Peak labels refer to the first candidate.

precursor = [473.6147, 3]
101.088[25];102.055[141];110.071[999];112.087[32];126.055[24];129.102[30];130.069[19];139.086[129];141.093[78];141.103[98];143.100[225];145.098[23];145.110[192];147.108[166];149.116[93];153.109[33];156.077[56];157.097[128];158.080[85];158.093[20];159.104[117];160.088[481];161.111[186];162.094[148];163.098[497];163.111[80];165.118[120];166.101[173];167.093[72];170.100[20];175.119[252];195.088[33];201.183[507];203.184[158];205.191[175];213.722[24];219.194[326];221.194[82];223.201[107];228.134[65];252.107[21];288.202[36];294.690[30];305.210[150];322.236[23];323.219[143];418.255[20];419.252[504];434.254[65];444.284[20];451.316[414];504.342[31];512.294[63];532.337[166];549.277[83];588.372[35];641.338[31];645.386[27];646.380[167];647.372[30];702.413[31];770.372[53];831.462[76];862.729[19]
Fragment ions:
451.316 y1 +K[iTRAQ8plex]
588.372 y2 +H
294.690 y2++
645.386 y3 +G
702.413 y4 +G
419.252 b1 +[iTRAQ8plex]-N
532.337 b2 +I
646.380 b3 +N
831.462 b6 +AGG
504.342 a2
252.107 int. GGH
110.071 H immonium
305.210 cleaved tag
Best match: [iTRAQ8plex]-NINAGGHK[iTRAQ8plex]
Match confidence: near certain
Modifications: an iTRAQ 8-plex tag on the N-terminus and an iTRAQ 8-plex tag on K8
Calculated monoisotopic mass: 1417.8251 Da
Error: -2.0 ppm
Share of listed intensity explained: 31%
Cleavages seen: 7 of 7
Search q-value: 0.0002
Measured neutral mass: 1417.822 Da

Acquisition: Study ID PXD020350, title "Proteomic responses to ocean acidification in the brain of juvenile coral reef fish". The sample was obtained from Acanthochromis polyacanthus. Experimental condition: material: whole brain; time: juvenile, 5 weeks old; extract: protein, tryptic peptides, SCX fractionated; mixed channels: control and elevated CO2 (short-term, long-term, inter-generational) for sensitive and tolerant parental phenotypes. Digested with trypsin. The instrument in this experiment was Q Exactive HF.